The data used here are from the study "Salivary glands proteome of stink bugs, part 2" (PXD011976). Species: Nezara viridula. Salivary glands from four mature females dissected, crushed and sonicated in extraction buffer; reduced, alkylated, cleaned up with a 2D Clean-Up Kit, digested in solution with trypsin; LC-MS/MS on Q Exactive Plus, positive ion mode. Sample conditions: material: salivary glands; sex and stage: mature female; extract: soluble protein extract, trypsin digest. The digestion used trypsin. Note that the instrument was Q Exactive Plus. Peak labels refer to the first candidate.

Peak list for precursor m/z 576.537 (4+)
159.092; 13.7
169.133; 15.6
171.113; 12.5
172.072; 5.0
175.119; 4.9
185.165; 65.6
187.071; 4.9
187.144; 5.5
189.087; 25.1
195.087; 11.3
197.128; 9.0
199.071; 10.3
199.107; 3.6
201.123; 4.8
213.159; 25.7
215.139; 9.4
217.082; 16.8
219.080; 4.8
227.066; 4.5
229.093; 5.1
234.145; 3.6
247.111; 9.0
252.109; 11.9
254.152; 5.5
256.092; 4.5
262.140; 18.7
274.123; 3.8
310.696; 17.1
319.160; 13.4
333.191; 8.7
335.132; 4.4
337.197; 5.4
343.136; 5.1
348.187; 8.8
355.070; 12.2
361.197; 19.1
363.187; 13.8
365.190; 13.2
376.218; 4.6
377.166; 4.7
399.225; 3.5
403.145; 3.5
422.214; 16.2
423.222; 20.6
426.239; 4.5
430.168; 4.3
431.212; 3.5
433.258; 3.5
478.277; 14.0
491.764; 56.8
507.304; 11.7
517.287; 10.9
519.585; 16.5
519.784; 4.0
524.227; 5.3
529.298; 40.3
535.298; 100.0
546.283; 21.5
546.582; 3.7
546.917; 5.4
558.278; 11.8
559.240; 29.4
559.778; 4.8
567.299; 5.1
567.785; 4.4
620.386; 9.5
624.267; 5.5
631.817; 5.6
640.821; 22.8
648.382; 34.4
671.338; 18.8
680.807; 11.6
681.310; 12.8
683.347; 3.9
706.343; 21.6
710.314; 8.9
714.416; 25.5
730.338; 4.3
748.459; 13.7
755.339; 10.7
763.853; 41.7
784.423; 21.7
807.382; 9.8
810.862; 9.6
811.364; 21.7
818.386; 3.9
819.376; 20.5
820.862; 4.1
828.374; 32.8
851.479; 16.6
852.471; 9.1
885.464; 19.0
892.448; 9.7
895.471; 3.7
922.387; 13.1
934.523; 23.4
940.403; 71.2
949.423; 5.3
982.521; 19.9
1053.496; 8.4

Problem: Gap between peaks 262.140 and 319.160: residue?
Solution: The residue matching the gap of 57.020 is glycine (G), residue mass 57.021.

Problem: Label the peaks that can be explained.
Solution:
262.140 → y2
319.160 → y3
529.298 → y5
714.416 → y7
851.479 → y8
426.239 → y8^2+
640.821 → y11^2+
706.343 → y12^2+
763.853 → y13^2+
828.374 → y14^2+
195.087 → b2
252.109 → b3
365.190 → b4
478.277 → b5
535.298 → b6
648.382 → b7
892.448 → b9
567.299 → y10-H2O^2+
567.785 → y10-NH3^2+
631.817 → y11-H2O^2+
755.339 → y13-NH3^2+
819.376 → y14-H2O^2+
517.287 → b6-H2O
337.197 → a4
507.304 → a6
620.386 → a7
430.168 → internal-ENW
159.092 → imm W

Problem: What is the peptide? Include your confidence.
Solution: GHGLIGIEDMENWHGKPLGDK
Assignment confidence: 0.99

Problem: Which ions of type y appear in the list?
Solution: y2, y3, y5, y7, y8, y11, y12, y13 and y14.

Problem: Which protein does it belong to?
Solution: transketolase (NEZAVI_LOCUS4462, A0A9P0EC84), residues 244 to 264.

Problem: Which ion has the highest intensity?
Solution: Peak at m/z 535.298, assigned b6: the first 6 residues (GHGLIG), charge 1+.

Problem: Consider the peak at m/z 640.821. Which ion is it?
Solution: m/z 640.821: y11^2+, the last 11 residues (ENWHGKPLGDK), charge 2+.